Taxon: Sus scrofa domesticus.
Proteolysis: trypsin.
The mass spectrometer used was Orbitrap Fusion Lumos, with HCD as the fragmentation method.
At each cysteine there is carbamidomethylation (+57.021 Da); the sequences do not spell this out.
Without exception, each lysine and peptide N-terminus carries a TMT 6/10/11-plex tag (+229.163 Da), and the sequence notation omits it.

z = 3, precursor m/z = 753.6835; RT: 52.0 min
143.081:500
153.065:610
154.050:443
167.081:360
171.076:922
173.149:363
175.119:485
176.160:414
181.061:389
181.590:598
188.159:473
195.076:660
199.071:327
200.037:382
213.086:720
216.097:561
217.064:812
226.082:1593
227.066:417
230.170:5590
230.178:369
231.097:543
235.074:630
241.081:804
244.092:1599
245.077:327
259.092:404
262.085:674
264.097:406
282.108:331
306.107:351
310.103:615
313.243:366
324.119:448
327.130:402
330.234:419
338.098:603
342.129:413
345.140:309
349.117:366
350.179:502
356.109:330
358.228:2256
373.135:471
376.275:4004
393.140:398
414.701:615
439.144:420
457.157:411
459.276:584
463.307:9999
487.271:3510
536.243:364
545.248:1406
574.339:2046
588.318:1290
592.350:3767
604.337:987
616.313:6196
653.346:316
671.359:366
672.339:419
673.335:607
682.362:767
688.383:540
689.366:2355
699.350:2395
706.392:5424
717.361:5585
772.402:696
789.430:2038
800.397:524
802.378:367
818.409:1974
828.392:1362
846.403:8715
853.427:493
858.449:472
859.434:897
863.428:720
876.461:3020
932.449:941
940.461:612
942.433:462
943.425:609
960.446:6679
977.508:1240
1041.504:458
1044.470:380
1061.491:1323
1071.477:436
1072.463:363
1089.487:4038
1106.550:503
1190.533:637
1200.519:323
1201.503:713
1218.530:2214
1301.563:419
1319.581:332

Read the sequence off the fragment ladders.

Charge 3+ and m/z 753.6835 put the neutral mass of the precursor at 2258.029 Da.

y ladder as read from the C-terminus, with water plus a proton (19.018) as the base:
y1 376.275: +357.257 = K(+229.16)
y2 463.307: +87.032 = S
y3 592.350: +129.043 = E
y4 706.392: +114.042 = N
y5 853.427: +147.035 = M(+15.99)
y6 940.461: +87.034 = S
y7 1041.504: +101.043 = T
The last y ion falls 1217.53 short of MH+, which corresponds to a gap of unknown composition

b series, read from the N-terminus, starting from a proton (1.007):
b1 358.228: +357.221 = Q with the terminal +229.16
b2 487.271: +129.043 = E
b3 616.313: +129.042 = E
b4 717.361: +101.048 = T
b5 846.403: +129.042 = E
b6 960.446: +114.043 = N
b7 1089.487: +129.041 = E
b8 1218.530: +129.043 = E
b9 1319.581: +101.051 = T

Peptide match QEETENEETSM[Oxidation]NESK; calc. mass 2258.026 Da.

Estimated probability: 99%
Fragment annotation: 213.086 [internal ET-H2O]; 216.097 [internal EN-CO]; 217.064 [internal SM[Oxidation]-H2O]; 226.082 [internal EN-H2O]; 230.170 [cleaved tag]; 231.097 [internal ET]; 235.074 [internal SM[Oxidation]]; 241.081 [internal EE-H2O]; 244.092 [internal EN]; 259.092 [internal EE]; 262.085 [internal M[Oxidation]N]; 327.130 [internal TEN-H2O]; 330.234 [a1]; 345.140 [internal TEN]; 349.117 [internal SM[Oxidation]N]; 358.228 [b1]; 373.135 [internal ENE]; 376.275 [y1]; 459.276 [a2]; 463.307 [y2]; 487.271 [b2]; 574.339 [y3-H2O]; 588.318 [a3]; 592.350 [y3]; 616.313 [b3]; 688.383 [y4-H2O]; 689.366 [y4-NH3]; 699.350 [b4-H2O]; 706.392 [y4]; 717.361 [b4]; 789.430 [y5-CH4SO]; 818.409 [a5]; 828.392 [b5-H2O]; 846.403 [b5]; 853.427 [y5]; 876.461 [y6-CH4SO]; 932.449 [a6]; 940.461 [y6]; 942.433 [b6-H2O]; 943.425 [b6-NH3]; 960.446 [b6]; 977.508 [y7-CH4SO]; 1041.504 [y7]; 1061.491 [a7]; 1071.477 [b7-H2O]; 1072.463 [b7-NH3]; 1089.487 [b7]; 1106.550 [y8-CH4SO]; 1190.533 [a8]; 1200.519 [b8-H2O]; 1201.503 [b8-NH3]; 1218.530 [b8]; 1301.563 [b9-H2O]; 1319.581 [b9]